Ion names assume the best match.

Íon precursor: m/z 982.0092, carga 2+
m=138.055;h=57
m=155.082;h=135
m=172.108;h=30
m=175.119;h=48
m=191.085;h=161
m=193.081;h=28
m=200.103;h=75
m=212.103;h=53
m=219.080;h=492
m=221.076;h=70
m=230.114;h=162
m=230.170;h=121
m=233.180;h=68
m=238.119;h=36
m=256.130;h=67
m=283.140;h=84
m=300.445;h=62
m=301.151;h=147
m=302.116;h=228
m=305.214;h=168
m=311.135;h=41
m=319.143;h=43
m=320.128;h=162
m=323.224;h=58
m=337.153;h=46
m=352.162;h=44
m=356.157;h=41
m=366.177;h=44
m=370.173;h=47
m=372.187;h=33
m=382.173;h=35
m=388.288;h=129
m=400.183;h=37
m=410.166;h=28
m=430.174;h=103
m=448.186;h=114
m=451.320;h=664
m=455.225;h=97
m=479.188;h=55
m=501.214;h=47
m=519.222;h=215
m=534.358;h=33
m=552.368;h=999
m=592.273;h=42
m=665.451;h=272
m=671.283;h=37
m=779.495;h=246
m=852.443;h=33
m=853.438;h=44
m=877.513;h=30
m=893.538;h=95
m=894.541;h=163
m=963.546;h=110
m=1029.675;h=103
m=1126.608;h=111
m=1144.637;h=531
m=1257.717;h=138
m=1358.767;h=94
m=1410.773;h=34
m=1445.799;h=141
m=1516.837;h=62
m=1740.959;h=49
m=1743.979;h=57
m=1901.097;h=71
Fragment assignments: y1 451.320, y2 552.368, y3 665.451, y4 779.495, y5 893.538, b2 219.080, b3 320.128, b4 448.186, b5 519.222, y2-18 534.358, y6-17 963.546, y7-17 1126.608, b2-64 155.082, b3-64 256.130, b3-18 302.116, b4-18 430.174, b5-64 455.225, b5-18 501.214, a2 191.085, internal-QA-28 172.108, internal-QA 200.103, internal-TQ-18 212.103, internal-TQ 230.114, internal-ATQ-18 283.140, internal-ATQ 301.151, internal-ATQA 372.187, internal-YSNN 479.188, intact tag 305.214
Candidate: M(ox)ATQASTLYSNNITK(tmtpro), probability 99%
Mods: oxidation on M1 and a TMTpro tag on K15
Precursor mass error: -0.7 ppm
Explained intensity: 66%
Bond coverage: 9 of 14
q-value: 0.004
From protein: NAD(P) transhydrogenase, mitochondrial (NNT, Q13423)
Position in protein: 380-394
Species: Homo sapiens

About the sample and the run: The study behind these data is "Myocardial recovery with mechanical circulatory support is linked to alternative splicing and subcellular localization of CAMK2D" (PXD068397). Sample species: Homo sapiens. For digestion, trypsin was used. Which instrument? Q Exactive HF-X. Peaks come from MaxQuant's processed lists, in which most multiply charged fragments are given as 1+.